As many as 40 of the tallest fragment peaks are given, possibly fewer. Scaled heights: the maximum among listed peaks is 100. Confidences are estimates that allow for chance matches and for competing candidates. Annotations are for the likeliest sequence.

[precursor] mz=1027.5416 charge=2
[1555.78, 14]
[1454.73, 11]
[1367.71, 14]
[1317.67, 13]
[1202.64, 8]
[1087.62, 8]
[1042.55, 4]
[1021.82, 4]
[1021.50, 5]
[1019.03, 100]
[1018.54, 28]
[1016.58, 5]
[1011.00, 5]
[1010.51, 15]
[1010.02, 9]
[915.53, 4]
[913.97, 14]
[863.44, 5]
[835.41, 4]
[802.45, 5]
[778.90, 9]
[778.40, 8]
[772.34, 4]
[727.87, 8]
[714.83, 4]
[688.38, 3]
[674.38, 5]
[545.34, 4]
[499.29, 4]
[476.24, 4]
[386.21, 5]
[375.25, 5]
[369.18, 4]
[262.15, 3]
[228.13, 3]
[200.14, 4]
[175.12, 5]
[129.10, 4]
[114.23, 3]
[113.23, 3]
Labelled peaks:
175.12	y1
200.14	a2
228.13	b2
262.15	y2
369.18	b4-17
386.21	b4
499.29	b5
545.34	y5
674.38	y6
727.87	y13^2+
778.40	y14^2+
778.90	y14^2+ iso1
802.45	y7
835.41	b8-17
863.44	y16^2+
913.97	y17^2+
915.53	y8
1016.58	y9
1019.03	parent-17^2+
1087.62	y10
1202.64	y11
1317.67	y12
1454.73	y13
1555.78	y14
Proposed peptide: QVTGITHDDATLQEAVLSR - 99%
Mods: none; Calculated mass: 2053.0440 Da; Error: +12.0 ppm; Intensity explained: 69%; Bonds covered: 15 of 18; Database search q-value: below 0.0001; From protein: Hydrolase, haloacid dehalogenase-like family (DVU_2978, Q726X8); Protein positions: 72-90; Order taken from the database: Q1-V2, A15-L17

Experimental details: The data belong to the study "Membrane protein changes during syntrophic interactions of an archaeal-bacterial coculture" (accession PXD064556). Species listed for the study: Nitratidesulfovibrio vulgaris str. Hildenborough and Methanococcus maripaludis S2. The sample: material: whole cells; medium: CCMA medium, anaerobic, 37 °C; time: stationary phase. Cleaved with trypsin. Acquired on Orbitrap Exploris 480 with HCD.